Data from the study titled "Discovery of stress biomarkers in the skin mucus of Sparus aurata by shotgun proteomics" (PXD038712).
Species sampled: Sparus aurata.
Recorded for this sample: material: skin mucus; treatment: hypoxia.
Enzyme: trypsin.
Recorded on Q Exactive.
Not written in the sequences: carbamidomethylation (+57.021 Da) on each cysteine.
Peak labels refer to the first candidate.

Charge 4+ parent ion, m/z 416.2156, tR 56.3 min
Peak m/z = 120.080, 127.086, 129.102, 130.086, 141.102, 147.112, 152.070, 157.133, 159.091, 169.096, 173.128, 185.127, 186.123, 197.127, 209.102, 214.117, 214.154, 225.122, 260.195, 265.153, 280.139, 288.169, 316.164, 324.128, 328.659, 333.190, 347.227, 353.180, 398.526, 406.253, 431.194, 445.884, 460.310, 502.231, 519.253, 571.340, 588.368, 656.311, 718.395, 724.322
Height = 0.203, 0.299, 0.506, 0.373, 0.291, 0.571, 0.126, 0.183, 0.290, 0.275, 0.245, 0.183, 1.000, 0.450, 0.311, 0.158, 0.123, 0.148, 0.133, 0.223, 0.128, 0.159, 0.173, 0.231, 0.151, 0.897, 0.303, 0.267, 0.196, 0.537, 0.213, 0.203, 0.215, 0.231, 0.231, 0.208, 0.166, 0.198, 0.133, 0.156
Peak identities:
147.11  y1
333.19  y2
519.25  y4
656.31  y5
328.66  y5(2+)
398.53  y10(3+)
445.88  y12(3+)
214.12  b2
129.10  y1-H2O
130.09  y1-NH3
316.16  y2-NH3
431.19  y3-NH3
502.23  y4-NH3
186.12  a2
157.13  int IA-CO
185.13  int IA
209.10  int AH
280.14  int AAH
324.13  int HAD
159.09  immonium W
Possible identities:
  NVIAAHTEAVHADWK (prob. 99%)
Mods: none
Elemental formula: C74H112N22O22
Calculated mass: 1660.8322 Da
Bonds covered: 7 of 14
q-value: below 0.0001
Source protein: Periplakin (PPL, A0A671V0I1)
Residues: 285-299
Order taken from the database: N1-V2, H6-V10, A12-D13